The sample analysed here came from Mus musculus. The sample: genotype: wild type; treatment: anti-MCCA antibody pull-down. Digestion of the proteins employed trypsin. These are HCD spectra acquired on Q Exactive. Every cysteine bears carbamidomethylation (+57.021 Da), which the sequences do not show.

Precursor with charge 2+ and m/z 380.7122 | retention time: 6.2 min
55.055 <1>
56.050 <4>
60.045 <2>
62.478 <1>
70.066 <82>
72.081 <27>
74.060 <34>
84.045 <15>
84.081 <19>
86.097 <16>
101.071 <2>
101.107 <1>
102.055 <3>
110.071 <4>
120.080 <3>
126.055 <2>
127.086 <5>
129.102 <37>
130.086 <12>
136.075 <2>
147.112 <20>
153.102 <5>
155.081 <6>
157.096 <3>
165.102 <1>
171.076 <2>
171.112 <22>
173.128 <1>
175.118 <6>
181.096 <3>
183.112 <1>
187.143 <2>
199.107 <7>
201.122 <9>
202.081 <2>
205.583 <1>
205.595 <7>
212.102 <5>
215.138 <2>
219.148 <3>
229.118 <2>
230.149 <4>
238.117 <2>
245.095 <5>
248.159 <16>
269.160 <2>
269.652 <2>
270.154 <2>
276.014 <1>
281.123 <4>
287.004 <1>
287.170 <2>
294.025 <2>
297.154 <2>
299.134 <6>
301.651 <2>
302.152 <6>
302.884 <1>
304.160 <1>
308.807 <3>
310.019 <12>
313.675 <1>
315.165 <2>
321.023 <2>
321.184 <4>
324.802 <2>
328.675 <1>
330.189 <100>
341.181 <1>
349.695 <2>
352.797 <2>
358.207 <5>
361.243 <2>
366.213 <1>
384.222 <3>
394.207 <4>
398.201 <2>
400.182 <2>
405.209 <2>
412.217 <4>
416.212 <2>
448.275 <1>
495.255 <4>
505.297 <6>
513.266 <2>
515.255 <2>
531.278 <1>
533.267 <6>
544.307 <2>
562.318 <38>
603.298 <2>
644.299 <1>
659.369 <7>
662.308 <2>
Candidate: TPGGSITK
Match confidence: 0.99
Other contenders: none in contention
PTMs: none | Error: -3.7 ppm | Share of listed intensity explained: 72% | Cleavages seen: 7 of 7 | Organism: Mus musculus | Specificity: one end was not made by the enzyme
Explained peaks:
| m/z | ion |
|---|---|
| 60.045 | imm S |
| 70.066 | imm P |
| 74.060 | a1 |
| 84.081 | imm K-NH3 |
| 86.097 | imm L/I |
| 101.107 | imm K |
| 127.086 | PG-CO internal |
| 129.102 | y1-H2O |
| 130.086 | y1-NH3 |
| 147.112 | y1 |
| 155.081 | PG internal |
| 171.112 | a2 |
| 173.128 | SI-CO internal |
| 181.096 | b2-H2O |
| 183.112 | SI-H2O internal |
| 187.143 | IT-CO internal |
| 199.107 | b2 |
| 201.122 | SI internal |
| 202.081 | GGS internal |
| 212.102 | PGG internal |
| 215.138 | IT internal |
| 230.149 | y2-H2O |
| 238.117 | b3-H2O |
| 248.159 | y2 |
| 299.134 | PGGS internal |
| 315.165 | GGSI internal |
| 321.184 | y7-H2O(2+) |
| 330.189 | y7(2+) |
| 361.243 | y3 |
| 400.182 | b5 |
| 412.217 | PGGSI internal |
| 448.275 | y4 |
| 495.255 | b6-H2O |
| 505.297 | y5 |
| 513.266 | b6 |
| 544.307 | y6-H2O |
| 562.318 | y6 |
| 659.369 | y7 |